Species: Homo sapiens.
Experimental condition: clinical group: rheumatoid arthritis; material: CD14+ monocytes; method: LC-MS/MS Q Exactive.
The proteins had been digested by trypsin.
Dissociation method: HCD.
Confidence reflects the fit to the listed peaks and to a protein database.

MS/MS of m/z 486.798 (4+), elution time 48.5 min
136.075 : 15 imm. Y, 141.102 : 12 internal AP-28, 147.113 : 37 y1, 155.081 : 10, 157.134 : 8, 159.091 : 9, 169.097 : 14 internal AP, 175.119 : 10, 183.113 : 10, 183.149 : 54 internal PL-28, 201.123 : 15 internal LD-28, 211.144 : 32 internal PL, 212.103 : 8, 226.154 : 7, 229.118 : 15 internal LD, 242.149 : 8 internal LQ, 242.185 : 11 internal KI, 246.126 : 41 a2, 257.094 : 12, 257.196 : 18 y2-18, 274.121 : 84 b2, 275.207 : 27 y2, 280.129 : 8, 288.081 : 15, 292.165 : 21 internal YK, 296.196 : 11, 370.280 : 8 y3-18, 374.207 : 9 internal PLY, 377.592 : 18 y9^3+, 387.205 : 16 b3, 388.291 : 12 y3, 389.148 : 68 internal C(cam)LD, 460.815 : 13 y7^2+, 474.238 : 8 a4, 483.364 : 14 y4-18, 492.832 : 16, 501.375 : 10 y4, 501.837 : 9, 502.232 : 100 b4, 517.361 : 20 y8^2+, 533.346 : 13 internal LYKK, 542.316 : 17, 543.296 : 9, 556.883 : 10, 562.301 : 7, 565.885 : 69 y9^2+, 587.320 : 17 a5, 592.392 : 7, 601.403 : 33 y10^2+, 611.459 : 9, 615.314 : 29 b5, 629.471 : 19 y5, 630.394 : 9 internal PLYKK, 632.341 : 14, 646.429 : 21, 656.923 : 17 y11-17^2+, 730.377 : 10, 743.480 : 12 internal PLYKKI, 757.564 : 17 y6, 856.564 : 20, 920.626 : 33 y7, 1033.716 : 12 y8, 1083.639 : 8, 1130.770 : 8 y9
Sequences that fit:
1. IC(cam)LDLQAPLYKKIIKK - secure, 99%
Elemental formula: C91H158N22O22S | Matched intensity: 79% | Cleavages seen: 14 of 15 | Taxon: Homo sapiens | Measured neutral mass: 1943.163 Da | Order not fixed by the main ion series: I1-C2